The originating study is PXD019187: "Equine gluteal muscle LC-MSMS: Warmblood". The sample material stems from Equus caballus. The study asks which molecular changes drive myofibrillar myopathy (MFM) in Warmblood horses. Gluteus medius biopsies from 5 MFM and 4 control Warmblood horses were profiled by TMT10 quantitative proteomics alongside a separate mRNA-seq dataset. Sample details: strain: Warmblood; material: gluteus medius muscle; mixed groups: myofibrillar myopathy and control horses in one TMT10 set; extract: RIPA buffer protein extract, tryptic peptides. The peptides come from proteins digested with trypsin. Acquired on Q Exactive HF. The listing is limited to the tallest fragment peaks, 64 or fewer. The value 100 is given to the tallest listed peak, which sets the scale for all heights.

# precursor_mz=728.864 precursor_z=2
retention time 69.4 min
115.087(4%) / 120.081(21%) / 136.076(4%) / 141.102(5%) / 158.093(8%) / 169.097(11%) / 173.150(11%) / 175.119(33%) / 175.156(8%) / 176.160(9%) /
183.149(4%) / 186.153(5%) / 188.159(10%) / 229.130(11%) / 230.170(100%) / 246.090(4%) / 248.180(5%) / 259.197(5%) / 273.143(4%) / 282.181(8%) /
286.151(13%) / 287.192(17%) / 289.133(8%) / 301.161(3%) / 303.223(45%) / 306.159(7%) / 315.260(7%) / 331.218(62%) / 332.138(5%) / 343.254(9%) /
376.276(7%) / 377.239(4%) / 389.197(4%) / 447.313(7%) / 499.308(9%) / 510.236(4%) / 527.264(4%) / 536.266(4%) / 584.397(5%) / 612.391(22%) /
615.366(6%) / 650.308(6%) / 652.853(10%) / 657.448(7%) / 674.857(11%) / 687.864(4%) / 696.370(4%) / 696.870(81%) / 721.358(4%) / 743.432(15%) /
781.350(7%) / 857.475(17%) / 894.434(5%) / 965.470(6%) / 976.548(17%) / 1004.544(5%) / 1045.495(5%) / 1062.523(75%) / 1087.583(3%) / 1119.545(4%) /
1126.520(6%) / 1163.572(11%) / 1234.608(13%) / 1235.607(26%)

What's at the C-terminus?
Arginine, i.e. R.

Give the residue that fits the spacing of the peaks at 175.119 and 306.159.
Taking the difference yields 131.040, in agreement with methionine (M), residue mass 131.040.

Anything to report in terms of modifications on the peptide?
Yes, record a TMT 6/10/11-plex tag on the N-terminus and oxidation on M8.

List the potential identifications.
(tmt)-TPALMNFM(ox)MR, 0.98

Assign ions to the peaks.
F immonium 120.08, y1-NH3 158.09, y1 175.12, cleaved tag 230.17, internal PAL 282.18, y2-NH3 289.13, a1 303.22, y2 306.16, b1 331.22, y3-CH4SO 389.20, b3 499.31, internal PALMN 527.26, y4-CH4SO 536.27, a4 584.40, b4 612.39, y5-CH4SO 650.31, prec-CH4SO^2 696.87, b5 743.43, y6-CH4SO 781.35, b6 857.48, y7-CH4SO 894.43, y8-CH4SO 965.47, a7 976.55, b7 1004.54, y9-CH4SO 1062.52, b8-CH4SO 1087.58, y9 1126.52

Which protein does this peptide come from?
Growth hormone inducible transmembrane protein (GHITM, K9K4F5), residues 148 to 157.